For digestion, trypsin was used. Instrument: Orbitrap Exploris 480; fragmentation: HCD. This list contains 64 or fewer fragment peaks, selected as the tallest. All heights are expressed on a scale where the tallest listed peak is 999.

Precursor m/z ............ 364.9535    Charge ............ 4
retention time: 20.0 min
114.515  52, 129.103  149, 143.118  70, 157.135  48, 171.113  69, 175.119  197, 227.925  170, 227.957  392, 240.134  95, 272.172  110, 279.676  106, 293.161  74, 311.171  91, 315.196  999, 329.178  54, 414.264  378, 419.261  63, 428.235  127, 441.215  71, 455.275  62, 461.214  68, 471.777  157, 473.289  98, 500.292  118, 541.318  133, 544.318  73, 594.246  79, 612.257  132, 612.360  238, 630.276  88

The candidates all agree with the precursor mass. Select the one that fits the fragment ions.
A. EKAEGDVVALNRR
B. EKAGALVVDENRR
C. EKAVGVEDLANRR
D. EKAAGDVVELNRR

EKAEGDVVALNRR, labeled A.

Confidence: 99%
Matched peaks: 315.196 -> y(5)++ | 414.264 -> y(7)++ | 612.360 -> y(5)-NH3+ | 175.119 -> y(1)+ | 471.777 -> y(8)++ | 541.318 -> y(4)-NH3+ | 612.257 -> b(6)-H2O+ | 428.235 -> b(12)+++ | 500.292 -> y(9)++ | 279.676 -> y(4)++ | 240.134 -> b(2)-H2O+ | 311.171 -> b(3)-H2O+ | 630.276 -> b(6)+ | 441.215 -> b(9)-H2O++ | 143.118 -> int VA-CO | 171.113 -> int VA | 455.275 -> int ALNR | 329.178 -> b(3)+